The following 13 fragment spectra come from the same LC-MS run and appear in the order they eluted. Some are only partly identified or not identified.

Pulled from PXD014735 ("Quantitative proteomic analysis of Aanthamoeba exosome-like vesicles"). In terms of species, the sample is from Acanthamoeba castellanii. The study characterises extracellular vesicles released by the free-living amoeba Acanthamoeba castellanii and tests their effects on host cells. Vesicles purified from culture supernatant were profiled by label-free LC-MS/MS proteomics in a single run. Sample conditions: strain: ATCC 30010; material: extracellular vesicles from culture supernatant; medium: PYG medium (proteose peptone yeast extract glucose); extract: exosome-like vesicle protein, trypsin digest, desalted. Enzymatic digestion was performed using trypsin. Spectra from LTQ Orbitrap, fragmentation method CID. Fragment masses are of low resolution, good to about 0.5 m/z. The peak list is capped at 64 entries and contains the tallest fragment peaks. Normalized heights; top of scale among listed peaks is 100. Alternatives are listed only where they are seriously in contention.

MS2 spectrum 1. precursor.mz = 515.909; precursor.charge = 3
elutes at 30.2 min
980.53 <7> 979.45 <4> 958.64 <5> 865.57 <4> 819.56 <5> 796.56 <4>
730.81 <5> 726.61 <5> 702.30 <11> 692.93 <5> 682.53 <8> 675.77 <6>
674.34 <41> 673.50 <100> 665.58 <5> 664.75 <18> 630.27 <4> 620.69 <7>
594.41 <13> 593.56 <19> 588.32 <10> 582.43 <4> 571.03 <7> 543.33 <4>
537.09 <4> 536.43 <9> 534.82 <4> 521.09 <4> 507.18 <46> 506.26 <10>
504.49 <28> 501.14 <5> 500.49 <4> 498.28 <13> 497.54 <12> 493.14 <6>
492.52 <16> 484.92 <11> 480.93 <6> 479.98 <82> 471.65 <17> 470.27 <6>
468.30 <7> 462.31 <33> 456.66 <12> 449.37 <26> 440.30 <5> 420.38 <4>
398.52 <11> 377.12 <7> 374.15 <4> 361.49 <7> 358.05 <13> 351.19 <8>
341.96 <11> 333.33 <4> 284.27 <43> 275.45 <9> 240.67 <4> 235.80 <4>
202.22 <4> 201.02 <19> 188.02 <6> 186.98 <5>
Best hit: AEC[Carbamidomethyl]NIYLDPHSAR
Match probability: 99%
PTMs: carbamidomethylation on C3
Residues the ladder does not order: H10-R13
Peak labels: y4 at 470.27 | y5²⁺ at 284.27 | y6 at 682.53 | y6²⁺ at 341.96 | y7²⁺ at 398.52 | y8 at 958.64 | y8²⁺ at 479.98 | y9²⁺ at 536.43 | y9³⁺ at 358.05 | y10²⁺ at 593.56 | y11²⁺ at 673.50 | y11³⁺ at 449.37 | y12³⁺ at 492.52 | b2 at 201.02 | b5 at 588.32 | b8 at 979.45

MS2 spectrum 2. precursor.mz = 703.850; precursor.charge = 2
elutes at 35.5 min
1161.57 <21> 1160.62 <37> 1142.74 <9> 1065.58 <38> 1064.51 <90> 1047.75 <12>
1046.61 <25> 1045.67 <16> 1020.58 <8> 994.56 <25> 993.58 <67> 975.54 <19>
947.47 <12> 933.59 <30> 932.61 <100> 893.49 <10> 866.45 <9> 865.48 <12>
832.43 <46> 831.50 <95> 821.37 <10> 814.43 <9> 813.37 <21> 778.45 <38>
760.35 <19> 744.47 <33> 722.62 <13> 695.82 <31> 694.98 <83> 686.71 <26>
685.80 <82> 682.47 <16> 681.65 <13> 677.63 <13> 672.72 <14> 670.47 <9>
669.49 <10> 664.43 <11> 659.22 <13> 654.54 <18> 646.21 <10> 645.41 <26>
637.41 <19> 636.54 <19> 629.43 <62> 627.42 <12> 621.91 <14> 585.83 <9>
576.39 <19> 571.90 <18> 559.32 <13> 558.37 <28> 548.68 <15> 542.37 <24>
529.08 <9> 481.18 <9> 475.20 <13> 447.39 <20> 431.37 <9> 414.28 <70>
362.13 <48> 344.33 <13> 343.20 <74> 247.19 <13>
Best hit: VFDLTSDSQAPAR
Match probability: 99%
PTMs: none
Residues the ladder does not order: P11-R13
Peak labels: y3 at 343.20 | y4 at 414.28 | y5 at 542.37 | y6 at 629.43 | y7 at 744.47 | y8 at 831.50 | y9 at 932.61 | y10 at 1045.67 | y11 at 1160.62 | y12²⁺ at 654.54 | b2 at 247.19 | b3 at 362.13 | b4 at 475.20 | b5 at 576.39 | b7 at 778.45 | b8 at 865.48 | b9 at 993.58 | b10 at 1064.51 | b5-H2O at 558.37 | b6-H2O at 645.41 | b7-H2O at 760.35 | b9-H2O at 975.54 | b10-H2O at 1046.61 | a4 at 447.39 | prec-H2O²⁺ at 694.98 | b5-H2O+i at 559.32 | y8+i at 832.43 | y9+i at 933.59 | b9+i at 994.56 | b10-H2O+i at 1047.75 | b10+i at 1065.58

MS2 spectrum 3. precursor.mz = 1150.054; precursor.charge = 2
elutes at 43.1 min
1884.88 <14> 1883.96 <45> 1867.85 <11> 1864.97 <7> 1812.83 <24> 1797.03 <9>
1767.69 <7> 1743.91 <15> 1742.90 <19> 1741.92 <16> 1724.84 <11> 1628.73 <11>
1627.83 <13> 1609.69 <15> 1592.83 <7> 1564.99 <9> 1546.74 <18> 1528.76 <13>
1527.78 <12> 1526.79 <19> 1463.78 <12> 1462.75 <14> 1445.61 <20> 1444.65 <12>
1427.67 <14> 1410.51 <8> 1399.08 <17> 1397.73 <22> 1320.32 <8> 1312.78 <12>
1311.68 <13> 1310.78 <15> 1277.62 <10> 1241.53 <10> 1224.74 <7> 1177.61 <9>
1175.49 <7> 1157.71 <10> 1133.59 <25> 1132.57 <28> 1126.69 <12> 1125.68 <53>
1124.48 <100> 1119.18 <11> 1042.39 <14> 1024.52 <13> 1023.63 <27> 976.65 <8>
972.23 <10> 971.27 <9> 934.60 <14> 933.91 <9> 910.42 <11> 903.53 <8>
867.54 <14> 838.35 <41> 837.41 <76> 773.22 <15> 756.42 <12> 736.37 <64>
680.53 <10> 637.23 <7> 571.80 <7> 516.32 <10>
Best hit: TSNIAANTESSVTWTGYVQNR
Match probability: 99%
PTMs: none
Residues the ladder does not order: T1-I4, S11-V12, G16-Y17, V18-R21
Peak labels: y4 at 516.32 | y6 at 736.37 | y7 at 837.41 | y8 at 1023.63 | y9 at 1124.48 | y11 at 1310.78 | y12 at 1397.73 | y13 at 1526.79 | y14 at 1627.83 | y15 at 1741.92 | y16 at 1812.83 | y17 at 1883.96 | b8 at 773.22 | b12 at 1175.49 | b14 at 1462.75 | y15-NH3 at 1724.84 | b8-NH3 at 756.42 | b12-H2O at 1157.71 | b14-H2O at 1444.65 | b14-NH3 at 1445.61 | b15-NH3 at 1546.74 | b18-H2O at 1864.97 | a16 at 1592.83 | y7+i at 838.35 | y8+i at 1024.52 | y11+i at 1311.68 | b14+i at 1463.78 | y13+i at 1527.78 | y14+i at 1628.73 | y15+i at 1742.90 | y17+i at 1884.88

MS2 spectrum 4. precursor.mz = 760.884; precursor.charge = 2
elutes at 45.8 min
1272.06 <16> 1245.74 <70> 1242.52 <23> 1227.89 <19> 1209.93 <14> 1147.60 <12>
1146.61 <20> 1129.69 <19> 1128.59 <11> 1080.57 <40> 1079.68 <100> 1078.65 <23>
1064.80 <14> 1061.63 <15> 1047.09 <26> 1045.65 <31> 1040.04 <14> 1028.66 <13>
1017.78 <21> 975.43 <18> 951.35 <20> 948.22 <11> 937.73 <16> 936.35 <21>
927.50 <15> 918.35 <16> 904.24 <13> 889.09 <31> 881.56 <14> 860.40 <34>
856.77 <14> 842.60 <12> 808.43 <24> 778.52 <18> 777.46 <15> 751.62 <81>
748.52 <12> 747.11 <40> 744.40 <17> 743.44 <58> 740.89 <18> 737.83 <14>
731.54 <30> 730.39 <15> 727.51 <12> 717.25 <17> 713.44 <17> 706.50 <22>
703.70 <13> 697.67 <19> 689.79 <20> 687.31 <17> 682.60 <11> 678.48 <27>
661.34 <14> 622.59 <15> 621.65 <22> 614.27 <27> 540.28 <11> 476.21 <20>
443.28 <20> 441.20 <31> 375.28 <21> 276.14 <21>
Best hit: LGLTEAQFNATVQE
Match probability: 90%
PTMs: none
Residues the ladder does not order: L1-A6, N9-A10, Q13-E14
Peak labels: y2 at 276.14 | y3 at 375.28 | y4 at 476.21 | y6 at 661.34 | y7 at 808.43 | y8 at 936.35 | b7 at 713.44 | b8 at 860.40 | b10 at 1045.65 | b11 at 1146.61 | b12 at 1245.74 | b11-H2O at 1128.59 | b11-NH3 at 1129.69 | prec-H2O²⁺ at 751.62 | b11+i at 1147.60

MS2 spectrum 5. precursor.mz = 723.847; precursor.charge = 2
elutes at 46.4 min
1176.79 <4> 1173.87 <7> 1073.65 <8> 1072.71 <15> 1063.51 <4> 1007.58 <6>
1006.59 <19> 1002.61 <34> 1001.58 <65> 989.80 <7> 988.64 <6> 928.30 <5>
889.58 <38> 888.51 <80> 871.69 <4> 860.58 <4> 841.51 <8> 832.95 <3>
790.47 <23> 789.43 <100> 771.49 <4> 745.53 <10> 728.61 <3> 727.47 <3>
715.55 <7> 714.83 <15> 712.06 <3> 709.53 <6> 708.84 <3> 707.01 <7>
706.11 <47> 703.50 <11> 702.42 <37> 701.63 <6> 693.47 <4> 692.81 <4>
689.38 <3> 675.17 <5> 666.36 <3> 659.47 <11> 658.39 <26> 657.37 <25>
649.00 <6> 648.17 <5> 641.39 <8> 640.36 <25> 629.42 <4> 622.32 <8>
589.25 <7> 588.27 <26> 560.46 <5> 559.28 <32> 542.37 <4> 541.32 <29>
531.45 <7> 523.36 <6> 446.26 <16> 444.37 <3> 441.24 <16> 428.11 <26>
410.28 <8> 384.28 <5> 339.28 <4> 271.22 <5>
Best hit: DGTTAIVSNFGLHD
Match probability: 99%
PTMs: none
Residues the ladder does not order: G2-T4, H13-D14
Peak labels: y2 at 271.22 | y3 at 384.28 | y4 at 441.24 | y5 at 588.27 | y6 at 702.42 | y7 at 789.43 | y8 at 888.51 | y9 at 1001.58 | y10 at 1072.71 | y13²⁺ at 666.36 | b5 at 446.26 | b6 at 559.28 | b7 at 658.39 | b8 at 745.53 | b10 at 1006.59 | b11 at 1063.51 | b12 at 1176.79 | y7-H2O at 771.49 | b5-H2O at 428.11 | b6-H2O at 541.32 | b7-H2O at 640.36 | b8-H2O at 727.47 | b9-H2O at 841.51 | b10-H2O at 988.64 | b13²⁺ or y13-H2O²⁺ at 657.37 | prec-H2O²⁺ at 714.83 | b6+i at 560.46 | y5+i at 589.25 | b7-H2O+i at 641.39 | b7+i at 659.47 | y6+i at 703.50 | y7+i at 790.47 | y8+i at 889.58 | y9+i at 1002.61 | b10+i at 1007.58 | y10+i at 1073.65

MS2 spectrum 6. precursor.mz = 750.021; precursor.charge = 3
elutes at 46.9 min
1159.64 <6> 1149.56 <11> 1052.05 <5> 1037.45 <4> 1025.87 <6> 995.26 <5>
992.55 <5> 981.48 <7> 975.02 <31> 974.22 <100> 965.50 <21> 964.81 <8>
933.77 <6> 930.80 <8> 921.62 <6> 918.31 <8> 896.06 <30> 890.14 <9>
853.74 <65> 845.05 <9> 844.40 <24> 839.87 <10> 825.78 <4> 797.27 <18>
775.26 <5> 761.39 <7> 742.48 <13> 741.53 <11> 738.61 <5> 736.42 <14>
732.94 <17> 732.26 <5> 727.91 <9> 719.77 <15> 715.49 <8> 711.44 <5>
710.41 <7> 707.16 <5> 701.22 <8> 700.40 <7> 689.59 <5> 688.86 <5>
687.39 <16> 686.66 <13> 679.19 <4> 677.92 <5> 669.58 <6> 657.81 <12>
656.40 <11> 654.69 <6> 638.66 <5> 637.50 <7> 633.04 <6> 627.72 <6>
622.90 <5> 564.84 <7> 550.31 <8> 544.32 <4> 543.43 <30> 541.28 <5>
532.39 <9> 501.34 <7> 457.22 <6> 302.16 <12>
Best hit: SRPTQELTWGSEGYLPGSPGE
Match probability: 85%
PTMs: none
Residues the ladder does not order: S1-W9, G10-G13, P16-G17, P19-E21
Peak labels: y3 at 302.16 | y6 at 543.43 | y7 at 656.40 | y12 at 1149.56 | b9²⁺ at 550.31 | b13²⁺ at 715.49 | b14²⁺ at 797.27 | b15²⁺ at 853.74 | b17²⁺ at 930.80 | b18²⁺ at 974.22 | b15-H2O²⁺ at 844.40 | y6+i at 544.32

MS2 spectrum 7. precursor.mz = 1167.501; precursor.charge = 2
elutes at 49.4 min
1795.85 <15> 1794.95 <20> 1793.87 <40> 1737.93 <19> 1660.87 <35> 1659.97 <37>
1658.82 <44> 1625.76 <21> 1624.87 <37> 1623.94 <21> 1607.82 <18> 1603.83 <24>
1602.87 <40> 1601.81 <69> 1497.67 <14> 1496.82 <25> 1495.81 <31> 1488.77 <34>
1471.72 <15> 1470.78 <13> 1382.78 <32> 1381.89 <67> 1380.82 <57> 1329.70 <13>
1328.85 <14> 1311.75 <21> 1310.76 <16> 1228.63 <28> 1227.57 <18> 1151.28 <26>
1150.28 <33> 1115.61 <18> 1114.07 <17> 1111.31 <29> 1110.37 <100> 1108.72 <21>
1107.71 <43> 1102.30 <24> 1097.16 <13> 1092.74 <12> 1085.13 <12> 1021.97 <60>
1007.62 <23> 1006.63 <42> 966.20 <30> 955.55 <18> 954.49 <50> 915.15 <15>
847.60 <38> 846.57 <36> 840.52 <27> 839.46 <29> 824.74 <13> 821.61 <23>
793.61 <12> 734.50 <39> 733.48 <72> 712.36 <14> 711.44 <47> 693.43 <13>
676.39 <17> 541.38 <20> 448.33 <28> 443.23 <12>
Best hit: DC[Carbamidomethyl]QHGLQDC[Carbamidomethyl]ITC[Carbamidomethyl]LGPMWDK
Match probability: 90%
PTMs: carbamidomethylation on C2, carbamidomethylation on C9 and carbamidomethylation on C12
Residues the ladder does not order: C2-Q3, G5-L6, C9-I10, P15-M16, W17-K19
Peak labels: y3 at 448.33 | y5 at 676.39 | y6 at 733.48 | y7 at 846.57 | y8 at 1006.63 | y9 at 1107.71 | y11 at 1380.82 | y12 at 1495.81 | y13 at 1623.94 | y15 at 1793.87 | y16²⁺ at 966.20 | y18²⁺ at 1110.37 | b4 at 541.38 | b6 at 711.44 | b7 at 839.46 | b8 at 954.49 | b10 at 1227.57 | b12 at 1488.77 | b13 at 1601.81 | b14 at 1658.82 | b6-H2O at 693.43 | b11-H2O at 1310.76 | b11-NH3 at 1311.75 | b12-H2O at 1470.78 | b12-NH3 at 1471.72 | b15-H2O at 1737.93 | b6+i at 712.36 | y6+i at 734.50 | b8+i at 955.55 | y8+i at 1007.62 | y9+i at 1108.72 | y12+i at 1496.82 | b13+i at 1602.87 | b14+i at 1659.97 | y15+i at 1794.95

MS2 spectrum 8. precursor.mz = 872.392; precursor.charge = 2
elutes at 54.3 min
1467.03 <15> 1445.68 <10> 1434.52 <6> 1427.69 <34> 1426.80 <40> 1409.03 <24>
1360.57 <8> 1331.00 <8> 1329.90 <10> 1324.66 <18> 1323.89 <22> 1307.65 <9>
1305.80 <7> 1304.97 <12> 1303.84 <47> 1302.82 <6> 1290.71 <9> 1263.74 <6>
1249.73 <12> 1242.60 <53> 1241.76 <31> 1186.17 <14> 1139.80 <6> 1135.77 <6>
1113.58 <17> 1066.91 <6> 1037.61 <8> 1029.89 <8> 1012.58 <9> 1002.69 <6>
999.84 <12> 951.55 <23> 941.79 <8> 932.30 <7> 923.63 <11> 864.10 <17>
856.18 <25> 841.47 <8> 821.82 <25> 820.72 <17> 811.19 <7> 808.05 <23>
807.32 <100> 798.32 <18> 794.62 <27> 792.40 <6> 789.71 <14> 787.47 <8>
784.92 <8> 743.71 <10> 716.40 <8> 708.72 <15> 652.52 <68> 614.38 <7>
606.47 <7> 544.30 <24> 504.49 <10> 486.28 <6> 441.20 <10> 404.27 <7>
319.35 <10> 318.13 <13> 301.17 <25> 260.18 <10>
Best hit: YWAGQTDQYQGQWL
Match probability: 99%
PTMs: none
Residues the ladder does not order: Y1-A3, G4-Q5, D7-Q8, G11-Q12, W13-L14
Peak labels: y6 at 794.62 | y8 at 1037.61 | y11 at 1323.89 | b5 at 606.47 | b9 at 1113.58 | b10 at 1241.76 | b12 at 1426.80 | y5-NH3 at 614.38 | y10-NH3 at 1249.73 | b3-NH3 at 404.27 | b12+i at 1427.69

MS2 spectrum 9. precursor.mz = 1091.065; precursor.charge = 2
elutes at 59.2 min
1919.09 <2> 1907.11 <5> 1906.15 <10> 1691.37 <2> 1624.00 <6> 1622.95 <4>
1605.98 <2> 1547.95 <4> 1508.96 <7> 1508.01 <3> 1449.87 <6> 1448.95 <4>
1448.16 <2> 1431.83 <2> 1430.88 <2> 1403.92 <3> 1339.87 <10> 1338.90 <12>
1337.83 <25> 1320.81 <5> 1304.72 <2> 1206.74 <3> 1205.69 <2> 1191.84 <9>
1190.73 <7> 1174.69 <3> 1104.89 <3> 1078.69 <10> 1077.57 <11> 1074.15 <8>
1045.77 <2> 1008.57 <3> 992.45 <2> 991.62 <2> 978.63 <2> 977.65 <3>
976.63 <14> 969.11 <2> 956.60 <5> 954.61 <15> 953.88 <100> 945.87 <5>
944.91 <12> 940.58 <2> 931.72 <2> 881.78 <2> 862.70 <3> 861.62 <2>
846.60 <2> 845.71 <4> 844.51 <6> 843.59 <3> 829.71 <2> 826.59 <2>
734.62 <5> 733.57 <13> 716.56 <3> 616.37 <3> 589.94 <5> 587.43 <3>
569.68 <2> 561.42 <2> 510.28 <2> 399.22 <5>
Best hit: FQPSVDGIFLTDQPYNLVK
Match probability: 99%
PTMs: none
Residues the ladder does not order: F1-Q2, P3-V5, G7-I8, P14-K19
Peak labels: y6 at 733.57 | y7 at 861.62 | y8 at 976.63 | y9 at 1077.57 | y10 at 1190.73 | y11 at 1337.83 | y13 at 1508.01 | y14 at 1622.95 | y17 at 1906.15 | y17²⁺ at 953.88 | b8 at 844.51 | b9 at 991.62 | b11 at 1205.69 | b13 at 1448.95 | y6-NH3 at 716.56 | y7-H2O at 843.59 | y14-NH3 at 1605.98 | b8-H2O at 826.59 | b13-H2O at 1430.88 | b13-NH3 at 1431.83 | b17-NH3 at 1919.09 | y6+i at 734.62 | y8+i at 977.65 | y11+i at 1338.90 | y17+i at 1907.11

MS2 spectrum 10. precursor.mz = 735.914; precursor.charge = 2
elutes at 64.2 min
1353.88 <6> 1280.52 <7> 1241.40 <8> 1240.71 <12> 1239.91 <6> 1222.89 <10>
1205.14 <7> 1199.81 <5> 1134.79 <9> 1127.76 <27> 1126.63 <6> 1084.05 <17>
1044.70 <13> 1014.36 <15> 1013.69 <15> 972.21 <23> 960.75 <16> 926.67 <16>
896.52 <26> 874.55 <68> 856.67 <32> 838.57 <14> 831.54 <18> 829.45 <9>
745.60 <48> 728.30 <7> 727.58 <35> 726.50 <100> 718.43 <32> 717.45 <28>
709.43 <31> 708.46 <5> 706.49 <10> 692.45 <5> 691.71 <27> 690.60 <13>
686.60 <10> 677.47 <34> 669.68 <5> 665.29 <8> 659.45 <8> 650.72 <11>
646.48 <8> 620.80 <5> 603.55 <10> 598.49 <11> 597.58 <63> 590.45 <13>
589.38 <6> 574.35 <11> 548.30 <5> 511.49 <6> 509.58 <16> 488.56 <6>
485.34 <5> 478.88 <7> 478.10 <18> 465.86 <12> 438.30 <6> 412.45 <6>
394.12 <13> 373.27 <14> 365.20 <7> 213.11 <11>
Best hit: GLTWSTVEPGVLIV
Match probability: 99%
PTMs: none
Residues the ladder does not order: G1-T3, P9-V11
Peak labels: y6 at 597.58 | y7 at 726.50 | y9 at 926.67 | y10 at 1013.69 | y11 at 1199.81 | b6 at 646.48 | b7 at 745.60 | b8 at 874.55 | b11 at 1127.76 | b12 at 1240.71 | b13 at 1353.88 | y7-H2O at 708.46 | y6+i at 598.49

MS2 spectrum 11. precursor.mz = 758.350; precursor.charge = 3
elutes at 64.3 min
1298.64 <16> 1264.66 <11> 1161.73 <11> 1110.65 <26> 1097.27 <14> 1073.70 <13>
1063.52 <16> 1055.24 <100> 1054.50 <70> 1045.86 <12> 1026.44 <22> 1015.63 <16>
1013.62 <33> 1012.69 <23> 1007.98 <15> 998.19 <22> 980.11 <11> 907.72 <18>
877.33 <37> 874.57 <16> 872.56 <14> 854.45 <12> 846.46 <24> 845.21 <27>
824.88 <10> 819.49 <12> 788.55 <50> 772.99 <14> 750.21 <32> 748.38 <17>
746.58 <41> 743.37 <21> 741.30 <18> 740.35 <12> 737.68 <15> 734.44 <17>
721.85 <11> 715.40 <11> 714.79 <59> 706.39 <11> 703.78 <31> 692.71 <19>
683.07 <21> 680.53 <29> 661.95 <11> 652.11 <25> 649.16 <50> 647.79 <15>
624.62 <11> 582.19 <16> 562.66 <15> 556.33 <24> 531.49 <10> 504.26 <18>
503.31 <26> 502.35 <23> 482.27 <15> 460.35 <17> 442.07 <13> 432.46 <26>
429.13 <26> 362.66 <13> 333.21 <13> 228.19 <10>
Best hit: VGGFVAGC[Carbamidomethyl]AGFC[Carbamidomethyl]NMGPGIQNLF
Match probability: 90%
PTMs: carbamidomethylation on C8 and carbamidomethylation on C12
Residues the ladder does not order: V1-V5, A6-C8, G10-N13, P16-I18, Q19-N20
Peak labels: y7 at 788.55 | b5 at 460.35 | b8 at 748.38 | b9 at 819.49 | b13²⁺ at 649.16 | b14²⁺ at 714.79 | b15²⁺ at 743.37 | b18²⁺ at 877.33 | b20²⁺ at 998.19 | b21²⁺ at 1054.50 | b15-H2O²⁺ at 734.44 | a4 at 333.21

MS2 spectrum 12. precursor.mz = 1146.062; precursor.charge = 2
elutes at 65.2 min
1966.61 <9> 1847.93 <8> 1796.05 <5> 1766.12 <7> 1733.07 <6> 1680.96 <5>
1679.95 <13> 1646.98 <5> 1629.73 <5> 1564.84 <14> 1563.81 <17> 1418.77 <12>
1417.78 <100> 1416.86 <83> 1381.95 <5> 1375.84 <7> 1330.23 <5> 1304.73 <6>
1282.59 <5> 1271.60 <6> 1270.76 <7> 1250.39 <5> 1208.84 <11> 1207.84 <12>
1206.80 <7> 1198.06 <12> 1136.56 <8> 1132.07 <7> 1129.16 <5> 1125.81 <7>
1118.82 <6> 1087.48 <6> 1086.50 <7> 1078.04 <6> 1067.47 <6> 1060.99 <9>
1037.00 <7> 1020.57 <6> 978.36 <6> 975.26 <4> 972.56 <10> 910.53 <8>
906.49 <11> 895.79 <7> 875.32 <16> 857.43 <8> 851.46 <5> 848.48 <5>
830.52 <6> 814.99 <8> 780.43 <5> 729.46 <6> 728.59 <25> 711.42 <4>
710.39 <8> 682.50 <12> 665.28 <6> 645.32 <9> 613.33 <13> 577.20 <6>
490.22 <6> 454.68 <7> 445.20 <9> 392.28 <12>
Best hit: PLDATDDFPIADDFIAELGQK
Match probability: 90%
PTMs: none
Residues the ladder does not order: P1-D6, A11-D12, D13-I15, A16-E17, L18-K21
Peak labels: y4 at 445.20 | y6 at 645.32 | y9 at 1020.57 | y11 at 1206.80 | y13 at 1416.86 | y14 at 1563.81 | b6 at 613.33 | b7 at 728.59 | b8 at 875.32 | b9 at 972.56 | b15 at 1646.98 | b7-H2O at 710.39 | b8-H2O at 857.43 | b10-H2O at 1067.47 | b7-H2O+i at 711.42 | b7+i at 729.46 | y14+i at 1564.84

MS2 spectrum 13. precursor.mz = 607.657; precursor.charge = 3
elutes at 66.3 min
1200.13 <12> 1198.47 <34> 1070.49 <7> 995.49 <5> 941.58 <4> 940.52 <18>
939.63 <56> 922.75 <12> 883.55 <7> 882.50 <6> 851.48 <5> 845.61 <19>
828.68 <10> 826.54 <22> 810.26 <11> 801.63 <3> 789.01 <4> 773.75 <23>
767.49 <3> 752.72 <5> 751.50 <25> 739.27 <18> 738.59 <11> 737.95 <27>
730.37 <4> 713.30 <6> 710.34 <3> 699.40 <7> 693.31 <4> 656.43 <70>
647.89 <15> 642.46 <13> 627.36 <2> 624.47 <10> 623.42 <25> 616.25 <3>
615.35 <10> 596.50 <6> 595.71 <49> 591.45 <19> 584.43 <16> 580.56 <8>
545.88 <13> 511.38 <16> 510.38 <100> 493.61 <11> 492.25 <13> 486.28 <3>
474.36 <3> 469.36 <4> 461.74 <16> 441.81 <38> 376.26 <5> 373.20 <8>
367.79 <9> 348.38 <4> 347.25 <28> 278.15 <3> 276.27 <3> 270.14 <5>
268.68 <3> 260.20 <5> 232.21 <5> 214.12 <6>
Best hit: INQLDELIMQLYATR
Match probability: 50%
Also possible: INQLDELLMQLYATR (confidence 50%)
The I/L forms fit the peaks equally well.
Peak labels (first sequence): y2 at 276.27 | y3 at 347.25 | y4 at 510.38 | y5 at 623.42 | y6 at 751.50 | y6²⁺ at 376.26 | y7 at 882.50 | y7²⁺ at 441.81 | y8 at 995.49 | b4 at 469.36 | b5 at 584.43 | b6 at 713.30 | b7 at 826.54 | b8 at 939.63 | b11²⁺ at 656.43 | b12²⁺ at 737.95 | b13²⁺ at 773.75 | y4-H2O at 492.25 | y9-H2O²⁺ at 545.88 | y14-H2O²⁺ at 845.61 | y4+i at 511.38 | y5+i at 624.47 | b8+i at 940.52